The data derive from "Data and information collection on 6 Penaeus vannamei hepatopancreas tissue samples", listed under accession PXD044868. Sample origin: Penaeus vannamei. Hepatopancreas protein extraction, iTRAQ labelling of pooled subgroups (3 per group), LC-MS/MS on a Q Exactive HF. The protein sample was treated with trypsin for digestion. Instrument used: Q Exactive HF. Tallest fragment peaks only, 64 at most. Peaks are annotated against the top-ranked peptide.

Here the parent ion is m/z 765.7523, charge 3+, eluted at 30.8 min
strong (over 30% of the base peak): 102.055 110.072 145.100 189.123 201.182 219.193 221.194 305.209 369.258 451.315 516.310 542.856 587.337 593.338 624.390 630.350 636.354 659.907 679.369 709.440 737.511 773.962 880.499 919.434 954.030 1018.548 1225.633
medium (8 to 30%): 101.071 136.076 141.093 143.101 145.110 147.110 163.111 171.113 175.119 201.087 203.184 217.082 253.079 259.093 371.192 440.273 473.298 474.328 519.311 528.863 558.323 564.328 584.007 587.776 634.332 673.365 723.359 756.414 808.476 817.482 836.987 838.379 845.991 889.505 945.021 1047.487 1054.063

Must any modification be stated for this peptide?
Yes. Modification(s): an iTRAQ 8-plex tag on the N-terminus and an iTRAQ 8-plex tag on K1.

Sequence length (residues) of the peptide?
Peptide length = 16 residues.

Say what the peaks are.
immonium E (102.055), immonium H (110.072), immonium Y (136.076), y2-H2O (171.113), y2 (189.123), internal EA (201.087), internal ES (217.082), internal EE (259.093), b1^2 (369.258), y4-H2O (371.192), b3^2 (474.328), b4^2 (542.856), b5^2 (624.390), b6^2 (659.907), b7^2 (709.440), b1 (737.511), b8^2 (773.962), b9-H2O^2 (808.476), b9^2 (817.482), b10-H2O^2 (836.987), b10^2 (845.991), b11-H2O^2 (880.499), b11^2 (889.505), b12-H2O^2 (945.021), b12^2 (954.030), b13^2 (1018.548), b14^2 (1054.063)

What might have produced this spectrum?
[+304.2054]-K[+304.2054]PIHYAVESGSEEAVA (prob. 99%)

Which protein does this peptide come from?
Ankyrin (C7M84_011259, A0A423T2G5), residues 33 to 48.

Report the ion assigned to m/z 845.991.
m/z 845.991, ion b10^2, the first 10 residues (KPIHYAVESG), charge 2+.

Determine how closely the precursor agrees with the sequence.
Calc. m/z 765.7529, error -0.7 ppm.

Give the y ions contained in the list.
y2.